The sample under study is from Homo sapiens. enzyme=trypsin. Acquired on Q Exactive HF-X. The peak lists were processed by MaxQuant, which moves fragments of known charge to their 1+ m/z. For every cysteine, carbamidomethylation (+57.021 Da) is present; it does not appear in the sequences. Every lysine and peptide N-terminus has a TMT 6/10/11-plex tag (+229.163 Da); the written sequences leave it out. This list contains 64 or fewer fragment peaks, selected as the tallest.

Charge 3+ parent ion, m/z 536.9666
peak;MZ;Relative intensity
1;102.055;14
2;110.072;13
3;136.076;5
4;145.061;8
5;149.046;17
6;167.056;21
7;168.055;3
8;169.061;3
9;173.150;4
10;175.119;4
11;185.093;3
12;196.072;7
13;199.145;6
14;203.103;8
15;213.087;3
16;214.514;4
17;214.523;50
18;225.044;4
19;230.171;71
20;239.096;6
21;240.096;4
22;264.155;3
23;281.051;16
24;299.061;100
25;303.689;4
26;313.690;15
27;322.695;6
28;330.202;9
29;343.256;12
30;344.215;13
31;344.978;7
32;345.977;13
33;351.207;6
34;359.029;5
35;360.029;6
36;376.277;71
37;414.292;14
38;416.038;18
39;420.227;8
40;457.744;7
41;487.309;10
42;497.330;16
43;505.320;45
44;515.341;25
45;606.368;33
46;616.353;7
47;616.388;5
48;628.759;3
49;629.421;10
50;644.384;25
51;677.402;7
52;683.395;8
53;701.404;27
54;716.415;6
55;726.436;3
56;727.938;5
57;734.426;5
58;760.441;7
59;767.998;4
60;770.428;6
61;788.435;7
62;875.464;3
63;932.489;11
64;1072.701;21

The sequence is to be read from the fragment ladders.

The precursor ion (m/z 536.9666, charge 3+) has a neutral mass of 1607.878 Da.

y series, C-terminal end first, starting from the mass of water plus a proton (19.018):
y1 376.277: +357.259 = K(+229.16)
y2 505.320: +129.043 = E
y3 606.368: +101.048 = T
y4 677.402: +71.034 = A
y5 734.426: +57.024 = G
MH+ minus the last y ion: 874.46 = a gap (residues unknown)

b-ion series, N-terminus onward, starting at 1.007 (a proton):
b1 343.256: +342.249 = L/I with the terminal +229.16
b2 414.292: +71.036 = A
b3 515.341: +101.049 = T
b4 644.384: +129.043 = E
b5 701.404: +57.020 = G
b6 788.435: +87.031 = S
b7 875.464: +87.029 = S
b8 932.489: +57.025 = G

Calculated mass 1607.877 Da; matched peptide LATEGSSGATEK. Note that the steps do not separate L from I.

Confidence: 99%
Fragment matches: imm(E) (102.06), cleaved tag (230.17), y3²⁺ (303.69), y4-H2O²⁺ (330.20), b1 (343.26), y1 (376.28), b2 (414.29), y2-H2O (487.31), b3-H2O (497.33), y2 (505.32), b3 (515.34), y3 (606.37), a4 (616.39), b4 (644.38), y4 (677.40), b5-H2O (683.40), b5 (701.40), y5-H2O (716.42), y5 (734.43), a6 (760.44), b6-H2O (770.43), b6 (788.44), b7 (875.46), b8 (932.49)